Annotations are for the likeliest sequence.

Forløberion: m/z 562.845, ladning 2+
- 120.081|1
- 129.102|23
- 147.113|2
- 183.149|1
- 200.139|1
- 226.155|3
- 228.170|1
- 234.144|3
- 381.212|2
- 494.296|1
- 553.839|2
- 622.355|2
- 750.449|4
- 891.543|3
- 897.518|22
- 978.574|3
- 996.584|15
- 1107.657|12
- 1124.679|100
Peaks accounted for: y1 147.113 | y2 234.144 | y3 381.212 | y4 494.296 | y5 622.355 | y6 750.449 | y7 897.518 | y8 996.584 | b2 228.170 | b7 891.543 | b8 978.574 | y1-H2O 129.102 | precursor-H2O 2+ 553.839 | precursor 1124.679 | Imm-F 120.081
Candidate sequences:
1) KVFKQIFSK [very strong, 99%]
Molecular formula: C55H89N13O12
Theoretical neutral mass: 1123.6754 Da
Backbone bonds with an ion: 8 of 8
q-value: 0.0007
Observed mass: 1123.675 Da

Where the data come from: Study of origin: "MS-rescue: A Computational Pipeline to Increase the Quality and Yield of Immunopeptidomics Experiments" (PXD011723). Species: Homo sapiens. The sample: strain: Jurkat; material: cells; health: T-cell acute lymphoblastic leukemia; treatment: lysis with sodium deoxycholate; dose: 0.25% (w/v); extract: HLA class I immunoprecipitation (W6/32); fraction: pooled odd fractions. No digest: the peptides were measured without adding a protease. Mass spectrometer: Orbitrap Fusion Lumos.